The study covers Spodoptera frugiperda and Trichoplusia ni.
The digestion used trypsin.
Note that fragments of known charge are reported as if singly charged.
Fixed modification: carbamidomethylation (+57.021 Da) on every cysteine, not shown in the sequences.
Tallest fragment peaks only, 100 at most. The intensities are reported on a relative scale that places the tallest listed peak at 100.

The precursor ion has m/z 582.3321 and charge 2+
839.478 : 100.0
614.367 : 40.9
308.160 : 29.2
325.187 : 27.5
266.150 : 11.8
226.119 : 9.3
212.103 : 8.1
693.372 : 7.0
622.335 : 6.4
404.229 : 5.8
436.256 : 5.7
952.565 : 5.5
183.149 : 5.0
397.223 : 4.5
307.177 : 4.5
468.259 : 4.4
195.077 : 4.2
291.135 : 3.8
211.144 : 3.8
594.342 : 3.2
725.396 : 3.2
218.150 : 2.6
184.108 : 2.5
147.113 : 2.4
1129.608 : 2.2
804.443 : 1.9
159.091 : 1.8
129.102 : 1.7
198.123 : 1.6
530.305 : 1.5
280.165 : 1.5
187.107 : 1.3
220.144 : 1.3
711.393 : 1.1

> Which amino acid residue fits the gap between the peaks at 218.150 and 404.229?
Gap 186.079: tryptophan (W), residue mass 186.079.

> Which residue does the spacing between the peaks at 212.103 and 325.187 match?
Delta = 113.084; match: leucine or isoleucine (L/I) (residue mass 113.084).

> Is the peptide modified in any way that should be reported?
No, there is none to report.

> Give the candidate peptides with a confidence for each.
{"NPIPQPLWAK": 0.99}

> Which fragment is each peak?
  839.478 y7+
  614.367 y5+
  308.160 b3-NH3+
  325.187 b3+
  226.119 internal PQ
  212.103 b2+
  693.372 internal PQPLWA
  622.335 internal PQPLW
  404.229 y3+
  436.256 internal PIPQ
  952.565 y8+
  183.149 internal PI-CO
  397.223 internal PLW
  307.177 b3-H2O+
  468.259 internal PLWA
  195.077 b2-NH3+
  211.144 internal PI
  725.396 y6-NH3+
  218.150 y2+
  184.108 a2+
  147.113 y1+
  159.091 Imm-W
  129.102 y1-H2O+
  198.123 internal PQ-CO

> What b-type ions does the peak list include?
b2 and b3.

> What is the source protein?
Zinc finger MYM-type protein 3 isoform X1 (LOC113499467, A0A7E5W553, Trichoplusia ni), residues 844 to 853.

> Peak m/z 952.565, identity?
That peak, m/z 952.565, is y8+: the last 8 residues (IPQPLWAK), charge 1+.

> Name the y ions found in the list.
y1, y2, y3, y5, y7 and y8.